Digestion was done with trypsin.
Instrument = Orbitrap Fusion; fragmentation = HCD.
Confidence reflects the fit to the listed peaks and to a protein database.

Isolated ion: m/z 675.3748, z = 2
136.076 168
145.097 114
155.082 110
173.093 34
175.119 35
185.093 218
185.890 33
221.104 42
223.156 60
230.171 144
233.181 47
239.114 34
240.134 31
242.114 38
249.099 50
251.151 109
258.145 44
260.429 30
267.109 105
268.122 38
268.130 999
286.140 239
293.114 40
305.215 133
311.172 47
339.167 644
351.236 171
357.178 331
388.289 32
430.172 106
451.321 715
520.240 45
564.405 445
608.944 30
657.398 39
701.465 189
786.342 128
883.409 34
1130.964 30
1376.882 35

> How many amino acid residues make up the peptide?
The peptide has 9 residues.

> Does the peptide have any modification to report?
Yes. Modification list: acetylation on the N-terminus and a TMTpro tag on K9.

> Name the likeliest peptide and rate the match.
* (ac)-AATAYEHLK(tmtpro) - almost certain, 99%

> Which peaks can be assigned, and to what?
268.13 b(3)-H2O, 451.32 y(1), 339.17 b(4)-H2O, 564.41 y(2), 357.18 b(4), 286.14 b(3), 185.09 b(2), 701.47 y(3), 136.08 immonium Y, 305.22 cleaved tag, 786.34 b(7), 145.10 int AT-CO, 155.08 int AT-H2O, 251.15 int HL, 430.17 int YEH, 267.11 int EH, 223.16 int HL-CO, 249.10 int EH-H2O, 520.24 b(5), 258.15 a(3), 293.11 int YE, 173.09 int AT, 239.11 int EH-CO

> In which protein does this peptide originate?
Phosphatidylinositol-3-phosphatase SAC1 (Sacm1l, Q9ES21), residues 2 to 10.

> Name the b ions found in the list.
b2, b3, b4, b5 and b7.

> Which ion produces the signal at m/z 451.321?
Assignment for m/z 451.321: y(1), i.e. the last residue (K), charge 1+.